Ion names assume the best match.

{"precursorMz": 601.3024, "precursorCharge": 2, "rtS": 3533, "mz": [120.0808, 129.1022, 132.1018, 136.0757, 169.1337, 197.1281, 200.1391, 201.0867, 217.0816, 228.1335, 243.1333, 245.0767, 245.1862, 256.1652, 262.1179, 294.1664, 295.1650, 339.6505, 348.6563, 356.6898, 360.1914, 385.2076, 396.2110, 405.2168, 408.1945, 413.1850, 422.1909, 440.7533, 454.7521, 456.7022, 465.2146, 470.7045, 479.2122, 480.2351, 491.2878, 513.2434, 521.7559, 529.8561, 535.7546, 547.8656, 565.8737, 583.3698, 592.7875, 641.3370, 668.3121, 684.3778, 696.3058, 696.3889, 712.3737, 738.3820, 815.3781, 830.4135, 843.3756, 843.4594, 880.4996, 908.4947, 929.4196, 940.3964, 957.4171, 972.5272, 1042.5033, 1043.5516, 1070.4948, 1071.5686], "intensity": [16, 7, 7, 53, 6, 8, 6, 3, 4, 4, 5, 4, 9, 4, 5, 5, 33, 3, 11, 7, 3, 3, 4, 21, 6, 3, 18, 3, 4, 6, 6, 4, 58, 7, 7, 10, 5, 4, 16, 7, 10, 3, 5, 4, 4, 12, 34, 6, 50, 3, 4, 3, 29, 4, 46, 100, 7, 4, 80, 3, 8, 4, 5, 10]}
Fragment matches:
mz,ion
132.1018,y1 +L
245.1862,y2 +L
294.1664,b2 +RH
480.2351,b4 +GE
696.3058,b6 +SE
348.6563,b6++
843.3756,b7 +F
422.1909,b7++
957.4171,b8 +N
479.2122,b8++
1070.4948,b9 +L
535.7546,b9++
339.6505,b6-H2O++
413.1850,b7-H2O++
940.3964,b8-NH3
668.3121,a6
815.3781,a7
929.4196,a8
1042.5033,a9
592.7875,p-NH3++
120.0808,F immonium
Leading candidate: RHGESEFNLL
Certainty: 0.99
Mods: none
Formula: C52H80N16O17
Calculated monoisotopic mass: 1200.5887 Da
Bonds covered: 6 of 9
Protein: 6-phosphofructo-2-kinase/fructose-2,6-bisphosphatase 2 (PFKFB2, O60825)
Precursor neutral mass: 1200.590 Da
Order taken from the database: R1-H2, G3-E4, S5-E6

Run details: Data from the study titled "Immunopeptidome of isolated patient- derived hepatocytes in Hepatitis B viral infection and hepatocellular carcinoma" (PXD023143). The specimen is from Homo sapiens. Recorded for this sample: extract: HLA-I bound peptides (immunoprecipitation). Take into account that no protease digestion was applied to these peptides. Instrument and fragmentation method: Orbitrap Fusion Lumos, HCD.